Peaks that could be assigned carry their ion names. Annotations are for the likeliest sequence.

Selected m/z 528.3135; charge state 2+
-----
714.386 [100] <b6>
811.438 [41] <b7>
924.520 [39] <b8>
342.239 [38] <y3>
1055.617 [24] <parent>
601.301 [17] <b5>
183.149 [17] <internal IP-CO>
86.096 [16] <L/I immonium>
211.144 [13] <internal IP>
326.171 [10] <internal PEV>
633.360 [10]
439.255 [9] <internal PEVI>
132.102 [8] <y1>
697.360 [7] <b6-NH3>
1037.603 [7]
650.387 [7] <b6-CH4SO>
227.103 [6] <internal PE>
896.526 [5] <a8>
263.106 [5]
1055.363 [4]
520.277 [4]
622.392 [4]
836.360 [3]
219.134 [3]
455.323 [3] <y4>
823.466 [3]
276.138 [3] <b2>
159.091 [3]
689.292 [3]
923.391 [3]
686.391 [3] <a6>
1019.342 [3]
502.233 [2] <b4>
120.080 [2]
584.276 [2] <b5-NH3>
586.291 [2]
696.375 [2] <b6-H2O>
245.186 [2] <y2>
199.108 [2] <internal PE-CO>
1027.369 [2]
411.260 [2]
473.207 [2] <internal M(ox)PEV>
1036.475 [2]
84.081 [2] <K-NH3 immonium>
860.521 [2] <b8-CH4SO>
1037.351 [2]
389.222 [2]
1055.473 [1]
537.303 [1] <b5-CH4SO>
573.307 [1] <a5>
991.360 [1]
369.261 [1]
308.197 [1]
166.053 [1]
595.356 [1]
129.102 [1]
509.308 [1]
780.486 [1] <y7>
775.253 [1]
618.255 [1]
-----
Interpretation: KM(ox)PEVIPIL
Confidence: firm, 99%
Formula: C49H86N10O13S; Calculated monoisotopic mass: 1054.6097 Da; Precursor mass error: +2.6 ppm; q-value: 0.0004; Protein's organism: Homo sapiens; Observed mass: 1054.612 Da
Probably mixed in: LM(ox)DQNAFSL, 2+, precursor 527.75. Ions: 219.134 y2 | 618.255 b5 | 689.292 b6 | 836.360 b7 | 923.391 b8

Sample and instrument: Sample: Homo sapiens. Conditions of this sample: run type: fraction series; strain: SK-N-MC expressing HLA-A*02:01; material: cells; health: Ewing sarcoma; treatment: untreated; extract: HLA class I peptides (bb7.2 immunoprecipitation); fraction: 5. Note that the peptides were measured with no protease digestion. Measurements were performed with Orbitrap Fusion as the instrument.